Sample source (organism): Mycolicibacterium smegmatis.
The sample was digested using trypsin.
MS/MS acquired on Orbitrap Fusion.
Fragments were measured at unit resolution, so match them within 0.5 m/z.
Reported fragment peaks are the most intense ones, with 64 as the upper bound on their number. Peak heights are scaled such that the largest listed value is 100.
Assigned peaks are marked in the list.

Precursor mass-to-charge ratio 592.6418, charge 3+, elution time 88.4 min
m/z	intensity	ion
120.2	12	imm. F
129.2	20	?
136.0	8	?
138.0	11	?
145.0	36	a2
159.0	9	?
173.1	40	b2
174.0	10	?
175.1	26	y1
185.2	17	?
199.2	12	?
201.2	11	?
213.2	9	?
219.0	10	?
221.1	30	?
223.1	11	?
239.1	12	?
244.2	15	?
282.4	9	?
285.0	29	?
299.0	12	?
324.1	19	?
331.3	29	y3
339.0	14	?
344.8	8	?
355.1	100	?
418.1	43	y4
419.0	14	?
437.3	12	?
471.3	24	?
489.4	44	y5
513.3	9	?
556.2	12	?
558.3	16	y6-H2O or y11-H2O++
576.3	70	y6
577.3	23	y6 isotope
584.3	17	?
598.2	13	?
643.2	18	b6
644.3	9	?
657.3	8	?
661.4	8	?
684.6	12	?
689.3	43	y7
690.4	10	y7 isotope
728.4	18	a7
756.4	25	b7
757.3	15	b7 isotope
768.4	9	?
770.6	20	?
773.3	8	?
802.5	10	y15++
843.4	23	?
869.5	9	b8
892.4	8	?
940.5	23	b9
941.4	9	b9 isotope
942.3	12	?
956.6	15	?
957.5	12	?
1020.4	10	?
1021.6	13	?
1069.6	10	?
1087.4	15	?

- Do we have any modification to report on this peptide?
  Yes - oxidation on M10.

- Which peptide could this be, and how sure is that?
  {"ATFADHIIAM[+15.9949]LSASGVR": "very high"}

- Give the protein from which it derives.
  Pyruvate dehydrogenase [ubiquinone] (poxB, A0QUP4), residues 2 to 18.